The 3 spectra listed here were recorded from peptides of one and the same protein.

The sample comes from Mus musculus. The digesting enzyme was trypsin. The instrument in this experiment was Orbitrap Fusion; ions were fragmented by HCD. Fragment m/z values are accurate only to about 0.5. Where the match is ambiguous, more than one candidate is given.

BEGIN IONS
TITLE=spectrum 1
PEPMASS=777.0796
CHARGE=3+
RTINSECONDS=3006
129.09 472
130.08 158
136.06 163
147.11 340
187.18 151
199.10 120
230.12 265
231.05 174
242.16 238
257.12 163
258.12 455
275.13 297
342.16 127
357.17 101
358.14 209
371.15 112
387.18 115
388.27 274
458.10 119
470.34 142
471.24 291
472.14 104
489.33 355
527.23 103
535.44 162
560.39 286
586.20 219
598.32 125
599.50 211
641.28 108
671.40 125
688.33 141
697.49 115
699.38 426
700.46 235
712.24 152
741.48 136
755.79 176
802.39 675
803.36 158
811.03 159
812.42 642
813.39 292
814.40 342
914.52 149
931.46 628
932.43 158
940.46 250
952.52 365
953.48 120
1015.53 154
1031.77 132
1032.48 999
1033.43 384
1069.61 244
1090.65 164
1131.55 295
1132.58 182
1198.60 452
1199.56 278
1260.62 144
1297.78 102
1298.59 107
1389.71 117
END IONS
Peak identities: 147.11: y1 +K, 275.13: y2 +Q, 388.27: y3 +I, 489.33: y4 +T, 560.39: y5 +A, 688.33: y6 +Q, 802.39: y7 +N, 931.46: y8 +E, 1032.48: y9 +T, 1131.55: y10 +V, 1260.62: y11 +E, 1389.71: y12 +E, 230.12: b2 +TK, 358.14: b3 +Q, 586.20: b5 +ID, 699.38: b6 +L, 812.42: b7 +L, 940.46: b8 +Q, 1069.61: b9 +E, 535.44: b9(2+), 1198.60: b10 +E, 1297.78: b11 +V, 129.09: y1-18, 257.12: y2-18, 258.12: y2-17, 471.24: b4 or y4-18, 671.40: a6 or y6-17, 700.46: b6 13C, 803.36: y7 13C, 813.39: b7 13C, 932.43: y8 13C, 1033.43: y9 13C, 1132.58: y10 13C, 1199.56: b10 13C
Best candidate: TKQIDLLQEEVTENQATIQK
Conf.: confident

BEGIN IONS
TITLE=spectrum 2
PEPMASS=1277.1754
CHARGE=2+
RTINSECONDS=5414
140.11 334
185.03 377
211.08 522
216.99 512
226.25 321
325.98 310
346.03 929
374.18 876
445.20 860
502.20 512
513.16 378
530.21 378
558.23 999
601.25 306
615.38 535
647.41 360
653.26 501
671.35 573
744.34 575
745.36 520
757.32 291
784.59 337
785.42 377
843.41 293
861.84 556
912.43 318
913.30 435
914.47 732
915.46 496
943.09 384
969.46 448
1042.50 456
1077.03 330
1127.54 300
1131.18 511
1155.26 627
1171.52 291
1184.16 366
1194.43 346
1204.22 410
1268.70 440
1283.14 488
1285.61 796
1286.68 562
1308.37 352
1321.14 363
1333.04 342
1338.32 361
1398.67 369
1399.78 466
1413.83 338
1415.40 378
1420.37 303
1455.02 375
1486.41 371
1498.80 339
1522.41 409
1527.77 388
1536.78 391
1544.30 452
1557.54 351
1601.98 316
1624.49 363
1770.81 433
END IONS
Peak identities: 374.18: y3 +NLK, 502.20: y4 +Q, 615.38: y5 +I, 744.34: y6 +E, 914.47: y8 +GL, 1042.50: y9 +Q, 1171.52: y10 +E, 1285.61: y11 +N, 1398.67: y12 +I, 216.99: b2 +SE, 346.03: b3 +E, 445.20: b4 +V, 558.23: b5 +L, 671.35: b6 +L, 912.43: b8 +LQ, 653.26: b6-18, 530.21: a5, 1127.54: a10, 915.46: y8 13C, 1286.68: y11 13C
Best candidate: SEEVLLLQDQINEQGLEIQNLK
Conf.: confident

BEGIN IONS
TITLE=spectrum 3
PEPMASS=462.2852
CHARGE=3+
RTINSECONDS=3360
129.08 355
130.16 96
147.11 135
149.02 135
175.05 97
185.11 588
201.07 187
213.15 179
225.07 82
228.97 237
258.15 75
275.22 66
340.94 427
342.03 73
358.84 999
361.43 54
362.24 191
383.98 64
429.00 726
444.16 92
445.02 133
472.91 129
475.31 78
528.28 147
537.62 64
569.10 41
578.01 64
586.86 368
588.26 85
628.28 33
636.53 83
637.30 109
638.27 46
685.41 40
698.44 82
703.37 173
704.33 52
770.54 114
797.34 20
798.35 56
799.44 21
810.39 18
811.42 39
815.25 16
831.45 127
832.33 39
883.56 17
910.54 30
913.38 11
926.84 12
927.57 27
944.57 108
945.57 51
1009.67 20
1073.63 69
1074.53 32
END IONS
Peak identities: 147.11: y1 +K, 275.22: y2 +Q, 362.24: y3 +S, 475.31: y4 +I, 588.26: y5 +I, 703.37: y6 +D, 831.45: y7 +K, 944.57: y8 +L, 472.91: y8(2+), 1073.63: y9 +E, 358.84: y9(3+), 586.86: y10(2+) +V, 636.53: y11(2+) +V, 213.15: b2 +LV, 910.54: b8, 129.08: y1-18, 258.15: y2-17, 685.41: y6-18, 927.57: y8-17, 528.28: y9-18(2+), 578.01: y10-18(2+), 185.11: a2, 704.33: y6 13C, 832.33: y7 13C, 945.57: y8 13C, 1074.53: y9 13C
Best candidate: LVVELKDIISQK
Conf.: confident

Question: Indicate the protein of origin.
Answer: Golgb1 protein (Golgb1, B2RWW2).